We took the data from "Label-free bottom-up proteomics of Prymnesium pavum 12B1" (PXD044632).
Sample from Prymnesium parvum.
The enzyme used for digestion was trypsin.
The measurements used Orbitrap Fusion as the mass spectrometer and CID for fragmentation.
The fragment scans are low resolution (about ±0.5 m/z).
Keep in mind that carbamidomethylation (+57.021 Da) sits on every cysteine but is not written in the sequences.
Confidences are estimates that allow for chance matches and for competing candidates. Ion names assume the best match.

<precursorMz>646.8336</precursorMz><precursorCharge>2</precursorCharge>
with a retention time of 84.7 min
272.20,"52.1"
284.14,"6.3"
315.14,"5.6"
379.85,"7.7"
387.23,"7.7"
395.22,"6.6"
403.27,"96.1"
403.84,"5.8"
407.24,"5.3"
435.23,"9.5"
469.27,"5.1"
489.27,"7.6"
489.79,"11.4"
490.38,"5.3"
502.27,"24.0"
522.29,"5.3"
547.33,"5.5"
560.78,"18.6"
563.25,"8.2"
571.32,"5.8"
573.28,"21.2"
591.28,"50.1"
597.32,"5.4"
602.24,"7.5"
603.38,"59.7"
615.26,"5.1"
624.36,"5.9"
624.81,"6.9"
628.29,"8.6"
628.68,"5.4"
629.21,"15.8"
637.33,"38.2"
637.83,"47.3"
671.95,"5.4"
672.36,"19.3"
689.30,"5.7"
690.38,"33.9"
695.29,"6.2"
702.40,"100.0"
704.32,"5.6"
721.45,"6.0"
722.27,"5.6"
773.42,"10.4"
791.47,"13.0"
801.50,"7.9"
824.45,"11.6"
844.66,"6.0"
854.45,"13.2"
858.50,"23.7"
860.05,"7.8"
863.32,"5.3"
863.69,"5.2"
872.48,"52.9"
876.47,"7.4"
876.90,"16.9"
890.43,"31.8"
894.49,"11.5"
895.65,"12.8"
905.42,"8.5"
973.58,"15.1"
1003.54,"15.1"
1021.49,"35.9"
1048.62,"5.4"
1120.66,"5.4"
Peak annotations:
  272.20 y2 +PR
  403.27 y3 +M
  502.27 y4 +V
  603.38 y5 +T
  702.40 y6 +V
  801.50 y7 +V
  858.50 y8 +G
  973.58 y9 +D
  1120.66 y10 +F
  560.78 y10++
  435.23 b4
  591.28 b6 +GV
  690.38 b7 +V
  791.47 b8 +T
  890.43 b9 +V
  1021.49 b10 +M
  573.28 b6-H2O
  672.36 b7-H2O
  773.42 b8-H2O
  872.48 b9-H2O
  1003.54 b10-H2O
  407.24 a4
  637.83 prec-H2O++
Leading candidate: ATFDGVVTVMPR
Assignment confidence: 99%
Modifications: none | Chemical formula: C57H93N15O17S | Share of listed intensity explained: 69% | Backbone bonds with an ion: 9 of 11 | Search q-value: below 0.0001 | Protein match: Vacuolar import/degradation Vid27 C-terminal domain-containing protein (AB1Y20_023467, A0AB34JGH0) | Residues: 340-351 | Observed mass: 1291.653 Da